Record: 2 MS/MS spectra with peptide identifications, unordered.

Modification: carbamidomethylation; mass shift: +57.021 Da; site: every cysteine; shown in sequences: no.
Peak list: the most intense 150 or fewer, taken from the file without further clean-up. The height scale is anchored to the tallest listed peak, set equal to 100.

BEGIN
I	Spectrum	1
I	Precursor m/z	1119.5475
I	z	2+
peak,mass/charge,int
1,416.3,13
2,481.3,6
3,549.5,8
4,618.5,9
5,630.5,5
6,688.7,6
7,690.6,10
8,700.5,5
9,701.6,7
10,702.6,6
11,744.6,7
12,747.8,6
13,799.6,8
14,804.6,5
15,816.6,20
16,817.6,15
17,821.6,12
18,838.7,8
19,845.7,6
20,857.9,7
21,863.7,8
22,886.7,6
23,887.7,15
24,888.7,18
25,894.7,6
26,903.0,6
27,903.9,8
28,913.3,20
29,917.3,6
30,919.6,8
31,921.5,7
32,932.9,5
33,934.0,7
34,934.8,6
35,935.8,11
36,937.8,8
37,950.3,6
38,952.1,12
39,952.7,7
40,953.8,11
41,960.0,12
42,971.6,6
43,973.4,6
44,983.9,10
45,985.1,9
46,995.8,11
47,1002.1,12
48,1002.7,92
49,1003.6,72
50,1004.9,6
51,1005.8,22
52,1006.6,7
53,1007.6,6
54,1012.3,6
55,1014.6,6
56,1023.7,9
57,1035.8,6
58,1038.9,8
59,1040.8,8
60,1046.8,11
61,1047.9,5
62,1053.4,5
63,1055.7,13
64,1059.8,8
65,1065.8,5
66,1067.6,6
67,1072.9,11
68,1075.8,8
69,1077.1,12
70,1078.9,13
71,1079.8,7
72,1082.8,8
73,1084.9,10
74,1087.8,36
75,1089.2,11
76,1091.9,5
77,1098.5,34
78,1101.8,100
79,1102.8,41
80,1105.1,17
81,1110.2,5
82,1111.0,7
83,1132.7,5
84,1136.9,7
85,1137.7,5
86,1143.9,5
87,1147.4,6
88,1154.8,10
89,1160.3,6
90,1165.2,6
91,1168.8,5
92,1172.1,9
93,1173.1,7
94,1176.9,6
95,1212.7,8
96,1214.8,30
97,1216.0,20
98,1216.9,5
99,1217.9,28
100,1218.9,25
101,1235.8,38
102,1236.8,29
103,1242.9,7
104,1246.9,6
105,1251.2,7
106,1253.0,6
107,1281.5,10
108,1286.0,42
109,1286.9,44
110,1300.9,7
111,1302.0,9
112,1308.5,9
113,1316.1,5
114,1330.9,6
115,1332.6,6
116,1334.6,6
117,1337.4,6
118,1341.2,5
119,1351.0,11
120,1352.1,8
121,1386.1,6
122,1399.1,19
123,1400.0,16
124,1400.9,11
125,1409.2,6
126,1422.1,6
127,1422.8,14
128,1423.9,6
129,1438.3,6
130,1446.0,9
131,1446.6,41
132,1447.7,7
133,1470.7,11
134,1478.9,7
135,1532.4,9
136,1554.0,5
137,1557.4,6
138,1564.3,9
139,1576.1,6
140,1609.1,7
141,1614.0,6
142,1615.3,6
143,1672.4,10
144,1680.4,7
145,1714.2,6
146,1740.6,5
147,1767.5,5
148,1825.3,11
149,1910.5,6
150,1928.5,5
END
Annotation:
416.3  y4
888.7  y10
1286.9  y14
952.7  b11
1023.7  b12 +A
1136.9  b13 +L
1235.8  b14 +V
1351.0  b15 +D
1478.9  b17 +AG
549.5  b6-H2O
821.6  b10-H2O
1005.8  b12-H2O
1217.9  b14-H2O
995.8  y23^2 or a12
1006.6  b12-H2O iso1
1137.7  b13 iso1
1218.9  b14-H2O iso1
1236.8  b14 iso1
1352.1  b15 iso1
Best match: M[+15.9949]TGGGFGGSAIALVDAGSADAVARA [high]
Elemental formula: C93H152N28O34S
Precursor neutral mass: 2237.080 Da
Cleavage: one end was not made by the enzyme
Order not fixed by the main ion series: M1-I11, A16-G17, S18-A21, V22-A25

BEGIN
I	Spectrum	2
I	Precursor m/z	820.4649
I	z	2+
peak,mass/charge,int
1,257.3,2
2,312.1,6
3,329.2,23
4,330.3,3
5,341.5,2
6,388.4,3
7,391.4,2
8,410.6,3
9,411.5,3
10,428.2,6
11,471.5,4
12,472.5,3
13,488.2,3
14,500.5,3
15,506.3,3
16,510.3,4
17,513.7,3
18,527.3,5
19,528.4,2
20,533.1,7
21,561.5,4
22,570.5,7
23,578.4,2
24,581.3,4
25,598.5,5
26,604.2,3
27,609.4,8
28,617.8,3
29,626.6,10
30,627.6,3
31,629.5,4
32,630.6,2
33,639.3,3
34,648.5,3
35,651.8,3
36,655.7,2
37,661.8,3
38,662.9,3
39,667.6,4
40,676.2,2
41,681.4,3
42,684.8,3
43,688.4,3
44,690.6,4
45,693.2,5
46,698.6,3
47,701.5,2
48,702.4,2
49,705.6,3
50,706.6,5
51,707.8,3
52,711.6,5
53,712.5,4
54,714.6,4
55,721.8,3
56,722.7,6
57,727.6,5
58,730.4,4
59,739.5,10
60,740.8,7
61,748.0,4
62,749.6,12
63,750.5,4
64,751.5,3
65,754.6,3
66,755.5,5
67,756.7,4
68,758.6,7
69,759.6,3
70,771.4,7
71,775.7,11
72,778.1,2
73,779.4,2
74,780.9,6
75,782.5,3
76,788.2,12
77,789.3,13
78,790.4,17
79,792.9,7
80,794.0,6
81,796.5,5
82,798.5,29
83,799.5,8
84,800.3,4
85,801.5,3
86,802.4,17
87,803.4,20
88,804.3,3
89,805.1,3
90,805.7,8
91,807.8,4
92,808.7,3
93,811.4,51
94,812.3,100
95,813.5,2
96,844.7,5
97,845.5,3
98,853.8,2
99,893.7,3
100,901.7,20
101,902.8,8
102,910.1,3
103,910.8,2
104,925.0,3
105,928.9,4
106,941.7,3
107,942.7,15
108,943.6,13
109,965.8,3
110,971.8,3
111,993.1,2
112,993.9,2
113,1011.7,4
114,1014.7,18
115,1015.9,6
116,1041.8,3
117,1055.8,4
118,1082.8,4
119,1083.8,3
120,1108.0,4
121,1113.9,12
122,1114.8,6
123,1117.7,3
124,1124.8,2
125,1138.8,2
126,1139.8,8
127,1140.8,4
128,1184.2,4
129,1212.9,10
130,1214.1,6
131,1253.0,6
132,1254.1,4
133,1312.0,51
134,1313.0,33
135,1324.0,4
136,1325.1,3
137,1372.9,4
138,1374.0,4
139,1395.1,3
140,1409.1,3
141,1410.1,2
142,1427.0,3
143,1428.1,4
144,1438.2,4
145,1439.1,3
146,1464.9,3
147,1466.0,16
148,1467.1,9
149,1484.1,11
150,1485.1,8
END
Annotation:
388.4  y4
629.5  y7 +AGL
844.7  y10 +GGT
901.7  y11 +G
1014.7  y12 +L
1113.9  y13 +V
1212.9  y14 +V
1312.0  y15 +V
1427.0  y16 +N[+0.9840]
1484.1  y17 +G
329.2  b3 +RGN[+0.9840]
626.6  b6 +VVV
739.5  b7 +L
1011.7  b11
1082.8  b12 +A
1139.8  b13 +G
1324.0  b15 +LA
1466.0  b17 +AA
609.4  b6-NH3
893.7  b10-NH3
811.4  parent-H2O^2
627.6  b6 iso1
845.5  y10 iso1
902.8  y11 iso1
1015.9  y12 iso1
1083.8  b12 iso1
1114.8  y13 iso1
1140.8  b13 iso1
1214.1  y14 iso1
1313.0  y15 iso1
1325.1  b15 iso1
1467.1  b17 iso1
1485.1  y17 iso1
Best match: RGN[+0.9840]VVVLGGGTAGLAAAR [high]
Elemental formula: C69H122N24O22
Precursor neutral mass: 1638.915 Da
Order not fixed by the main ion series: G9-T11

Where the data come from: Experimental condition: organism: Homo sapiens; material: ancient dental calculus; protein fraction: insoluble (GuHCl). Proteins were proteolysed with trypsin. The fragment scans are low resolution (about ±0.5 m/z).